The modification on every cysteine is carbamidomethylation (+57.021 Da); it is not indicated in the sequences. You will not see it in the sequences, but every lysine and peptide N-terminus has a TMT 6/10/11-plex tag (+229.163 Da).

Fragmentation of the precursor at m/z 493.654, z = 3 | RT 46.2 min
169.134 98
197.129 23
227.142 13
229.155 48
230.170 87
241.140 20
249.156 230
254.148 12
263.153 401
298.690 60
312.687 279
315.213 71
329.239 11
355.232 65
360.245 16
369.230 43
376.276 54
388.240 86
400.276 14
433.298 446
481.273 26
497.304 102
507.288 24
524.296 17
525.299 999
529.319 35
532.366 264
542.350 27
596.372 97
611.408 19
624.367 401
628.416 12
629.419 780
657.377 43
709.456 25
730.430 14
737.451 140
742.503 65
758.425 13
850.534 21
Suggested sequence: GTHVIIPVGK
Certainty: 99%
Formula: C63[13C]8H121N15[15N]2O16
Calculated mass: 1477.9386 Da
Matched intensity: 88%
From protein: Protein-glutamine gamma-glutamyltransferase K (Tgm1, Q9JLF6)
Position in protein: 177-186
Measured neutral mass: 1477.940 Da
Stretches of unproven order: G1-T2
What each peak is:
mz,ion
376.276,y1+
433.298,y2+
532.366,y3+
629.419,y4+
315.213,y4++
742.503,y5+
388.240,b2+
525.299,b3+
263.153,b3++
624.367,b4+
312.687,b4++
737.451,b5+
369.230,b5++
850.534,b6+
611.408,y4-H2O+
507.288,b3-H2O+
254.148,b3-H2O++
360.245,a2+
497.304,a3+
596.372,a4+
709.456,a5+
169.134,internal-PV-CO
197.129,internal-PV
230.170,intact tag

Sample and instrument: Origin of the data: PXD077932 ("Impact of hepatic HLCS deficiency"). Organism of origin: Mus musculus. Conditions of this sample: run type: fraction series; material: liver; genotype: Hlcs floxed; time: 24 h fasted; tmt mix: eGFP-injected control and iCre-injected Hlcs liver knockout; fraction: 11. The digesting enzyme was trypsin. The peptide ions were fragmented by HCD; the mass spectrometer was Orbitrap Fusion Lumos.